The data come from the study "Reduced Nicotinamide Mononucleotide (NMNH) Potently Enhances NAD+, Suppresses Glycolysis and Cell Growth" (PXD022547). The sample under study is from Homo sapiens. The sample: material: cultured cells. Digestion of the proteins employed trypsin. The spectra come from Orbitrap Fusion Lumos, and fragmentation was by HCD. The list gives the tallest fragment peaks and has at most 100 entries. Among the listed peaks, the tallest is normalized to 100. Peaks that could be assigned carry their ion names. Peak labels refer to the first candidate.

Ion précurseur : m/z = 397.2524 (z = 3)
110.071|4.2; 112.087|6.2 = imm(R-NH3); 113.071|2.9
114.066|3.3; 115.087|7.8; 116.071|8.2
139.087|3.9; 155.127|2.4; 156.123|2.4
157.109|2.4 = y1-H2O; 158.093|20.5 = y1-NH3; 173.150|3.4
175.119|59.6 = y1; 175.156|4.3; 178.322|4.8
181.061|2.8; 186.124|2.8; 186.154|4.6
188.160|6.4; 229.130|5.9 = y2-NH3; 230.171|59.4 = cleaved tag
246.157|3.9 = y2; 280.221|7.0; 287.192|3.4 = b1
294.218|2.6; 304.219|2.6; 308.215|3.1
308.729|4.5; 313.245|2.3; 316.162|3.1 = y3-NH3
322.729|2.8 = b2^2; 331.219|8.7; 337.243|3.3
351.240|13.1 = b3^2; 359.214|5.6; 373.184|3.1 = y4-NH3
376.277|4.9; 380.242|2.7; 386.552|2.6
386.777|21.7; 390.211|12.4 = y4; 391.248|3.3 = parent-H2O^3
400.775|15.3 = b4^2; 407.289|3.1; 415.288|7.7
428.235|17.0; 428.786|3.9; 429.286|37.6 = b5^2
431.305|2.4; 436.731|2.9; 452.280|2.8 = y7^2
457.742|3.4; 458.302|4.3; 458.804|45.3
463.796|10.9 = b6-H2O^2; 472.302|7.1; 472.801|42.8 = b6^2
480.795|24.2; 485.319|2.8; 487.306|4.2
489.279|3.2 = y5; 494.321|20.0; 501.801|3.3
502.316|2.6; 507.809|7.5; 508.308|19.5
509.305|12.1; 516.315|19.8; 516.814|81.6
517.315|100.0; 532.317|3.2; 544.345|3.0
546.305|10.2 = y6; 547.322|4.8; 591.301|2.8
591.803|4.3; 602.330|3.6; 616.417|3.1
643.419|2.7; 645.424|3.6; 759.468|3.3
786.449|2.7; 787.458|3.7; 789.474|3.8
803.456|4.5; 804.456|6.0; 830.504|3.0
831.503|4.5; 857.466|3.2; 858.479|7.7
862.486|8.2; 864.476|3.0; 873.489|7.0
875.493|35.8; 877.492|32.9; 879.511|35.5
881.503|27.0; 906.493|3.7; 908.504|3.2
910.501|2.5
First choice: [+229.1629]-GK[+229.1629]GVGSAR
Estimated probability: 99%
Modified residues: a TMT 6/10/11-plex tag on the N-terminus and a TMT 6/10/11-plex tag on K2
Elemental formula: C45[13C]8H94N14[15N]2O14
Precursor error: +0.8 ppm
Explained intensity: 30%
Cleavages seen: 7 of 7
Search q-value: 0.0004
From protein: Zinc finger protein ubi-d4 (DPF2, Q92785)
Organism: Homo sapiens
Neutral mass: 1188.735 Da
Residues the ladder does not order: none